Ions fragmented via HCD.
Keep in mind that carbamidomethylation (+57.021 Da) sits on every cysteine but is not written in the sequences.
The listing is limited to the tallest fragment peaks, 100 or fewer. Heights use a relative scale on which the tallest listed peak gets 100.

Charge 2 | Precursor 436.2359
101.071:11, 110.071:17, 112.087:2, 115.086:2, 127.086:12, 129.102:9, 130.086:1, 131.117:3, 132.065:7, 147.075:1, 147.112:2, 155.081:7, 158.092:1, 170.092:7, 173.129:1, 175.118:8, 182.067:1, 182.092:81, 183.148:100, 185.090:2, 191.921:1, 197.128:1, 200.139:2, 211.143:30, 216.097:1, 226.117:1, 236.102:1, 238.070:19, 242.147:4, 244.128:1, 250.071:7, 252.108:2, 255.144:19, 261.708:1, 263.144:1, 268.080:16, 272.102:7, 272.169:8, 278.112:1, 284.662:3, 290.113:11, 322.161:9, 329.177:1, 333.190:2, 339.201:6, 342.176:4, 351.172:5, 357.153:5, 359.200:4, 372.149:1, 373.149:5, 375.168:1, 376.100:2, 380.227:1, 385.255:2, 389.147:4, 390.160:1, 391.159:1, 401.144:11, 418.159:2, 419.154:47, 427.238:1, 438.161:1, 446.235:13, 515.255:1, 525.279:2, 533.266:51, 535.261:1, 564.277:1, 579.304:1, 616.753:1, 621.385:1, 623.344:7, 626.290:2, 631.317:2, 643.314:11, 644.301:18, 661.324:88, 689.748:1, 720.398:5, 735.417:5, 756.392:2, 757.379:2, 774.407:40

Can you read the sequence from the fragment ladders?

The precursor ion at m/z 436.2359 carries charge 2+, so its neutral mass is 870.457 Da.

The y ladder begins at 19.018 (water plus a proton) and is read from the C-terminus:
y1 175.118: +156.100 = R
y2 272.169: +97.051 = P
y3 359.200: +87.031 = S
y4 446.235: +87.035 = S
y5 533.266: +87.031 = S
y6 661.324: +128.058 = Q
y7 774.407: +113.083 = L/I
From the final y ion to the full peptide (MH+): 97.06 = P

b ladder from the N-terminus, baseline proton = 1.007:
b2 211.143: +210.136 = a gap that fits L/I + P (order open)
b3 339.201: +128.058 = Q

The peptide PLQSSSPR is the match, with a theoretical mass of 870.456 Da. The ladders do not distinguish L from I.

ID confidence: secure, 99%
Peak assignments: {"a2": 183.15, "y6": 661.32, "y5": 533.27, "y7": 774.41, "b2": 211.14, "y2-17": 255.14, "y6-17": 644.30, "y4": 446.24, "y6-18": 643.31, "immonium Q": 101.07, "y6-18^2": 322.16, "y2": 272.17, "y1": 175.12, "b3": 339.20, "internal LQ": 242.15, "y3-17": 342.18, "y3": 359.20, "y7-17": 757.38, "immonium R-17": 112.09, "y7-18": 756.39, "internal SP": 185.09, "internal QS": 216.10, "internal QSSS": 390.16, "y5-18": 515.26, "y1-17": 158.09}